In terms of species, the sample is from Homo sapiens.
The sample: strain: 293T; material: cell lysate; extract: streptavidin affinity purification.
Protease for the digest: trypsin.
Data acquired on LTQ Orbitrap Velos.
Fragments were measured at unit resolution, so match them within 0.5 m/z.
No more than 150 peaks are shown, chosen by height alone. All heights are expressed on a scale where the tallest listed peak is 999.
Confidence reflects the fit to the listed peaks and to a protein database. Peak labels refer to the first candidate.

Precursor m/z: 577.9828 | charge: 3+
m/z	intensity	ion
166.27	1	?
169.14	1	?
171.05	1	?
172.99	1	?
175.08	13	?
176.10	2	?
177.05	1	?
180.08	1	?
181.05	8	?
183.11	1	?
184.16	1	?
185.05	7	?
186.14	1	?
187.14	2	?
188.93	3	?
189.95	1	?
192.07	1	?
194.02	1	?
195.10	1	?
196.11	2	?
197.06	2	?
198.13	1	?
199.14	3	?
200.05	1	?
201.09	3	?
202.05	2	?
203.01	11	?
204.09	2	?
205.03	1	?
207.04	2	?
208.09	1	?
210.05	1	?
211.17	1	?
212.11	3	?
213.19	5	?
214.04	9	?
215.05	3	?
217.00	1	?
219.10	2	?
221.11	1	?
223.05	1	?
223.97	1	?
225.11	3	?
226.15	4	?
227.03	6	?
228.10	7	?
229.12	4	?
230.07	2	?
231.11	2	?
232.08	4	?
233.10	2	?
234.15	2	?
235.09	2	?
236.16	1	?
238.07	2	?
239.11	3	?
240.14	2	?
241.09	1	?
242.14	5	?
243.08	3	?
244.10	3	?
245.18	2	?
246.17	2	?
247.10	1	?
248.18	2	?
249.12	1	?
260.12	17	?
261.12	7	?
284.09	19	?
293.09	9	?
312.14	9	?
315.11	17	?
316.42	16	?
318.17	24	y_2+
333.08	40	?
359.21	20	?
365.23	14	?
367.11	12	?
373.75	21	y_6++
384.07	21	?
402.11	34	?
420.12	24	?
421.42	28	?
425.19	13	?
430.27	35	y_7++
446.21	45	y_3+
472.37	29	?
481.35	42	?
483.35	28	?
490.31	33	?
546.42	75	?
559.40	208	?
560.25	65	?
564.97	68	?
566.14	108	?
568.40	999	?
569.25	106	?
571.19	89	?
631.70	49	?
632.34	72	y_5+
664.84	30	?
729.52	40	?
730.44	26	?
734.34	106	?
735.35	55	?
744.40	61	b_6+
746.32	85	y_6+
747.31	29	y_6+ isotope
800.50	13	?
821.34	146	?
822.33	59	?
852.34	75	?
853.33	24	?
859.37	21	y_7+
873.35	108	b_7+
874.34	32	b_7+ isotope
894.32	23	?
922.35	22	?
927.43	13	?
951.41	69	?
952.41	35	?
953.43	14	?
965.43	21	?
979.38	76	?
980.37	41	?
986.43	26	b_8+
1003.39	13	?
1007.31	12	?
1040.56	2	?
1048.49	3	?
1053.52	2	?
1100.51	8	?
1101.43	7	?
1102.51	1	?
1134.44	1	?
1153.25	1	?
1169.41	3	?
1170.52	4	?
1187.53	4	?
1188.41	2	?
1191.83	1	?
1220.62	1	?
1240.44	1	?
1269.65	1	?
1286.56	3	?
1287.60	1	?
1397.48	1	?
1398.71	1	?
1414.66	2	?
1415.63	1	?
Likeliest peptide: R[Label:13C(6)]AYIAYELNSVQHR[Label:13C(6)]
Estimated probability: 60%